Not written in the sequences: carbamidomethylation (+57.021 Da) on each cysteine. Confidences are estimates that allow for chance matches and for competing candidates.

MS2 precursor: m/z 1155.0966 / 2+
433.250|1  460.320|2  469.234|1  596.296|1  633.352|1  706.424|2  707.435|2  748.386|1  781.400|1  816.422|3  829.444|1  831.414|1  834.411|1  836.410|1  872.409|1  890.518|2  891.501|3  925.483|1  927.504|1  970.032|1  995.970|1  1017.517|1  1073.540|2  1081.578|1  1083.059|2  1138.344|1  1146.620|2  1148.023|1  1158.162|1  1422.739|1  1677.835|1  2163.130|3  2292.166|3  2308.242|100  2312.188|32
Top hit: IEQALNFAYKNPTAN(+0.98)ISASQK
Conf.: moderate, 70%
Competing matches: IEQALNFAYKNPTANISASQ(+0.98)K (very weak, 5%)
Measured neutral mass: 2308.179 Da
Peak assignments (best match): 816.422 b7, 1073.540 b20-NH3++, 1422.739 y13, 748.386 y7, 1017.517 y10, 633.352 y6, 925.483 y17-H2O++, 781.400 b14++

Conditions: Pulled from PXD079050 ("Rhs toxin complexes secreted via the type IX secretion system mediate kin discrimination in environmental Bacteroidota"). The sample originates from Chryseobacterium nematophagum. Conditions of this sample: material: culture supernatant (secreted proteins); genotype: wild type; time: overnight culture; extract: TCA precipitation. Protease for the digest: trypsin. Measured on timsTOF HT.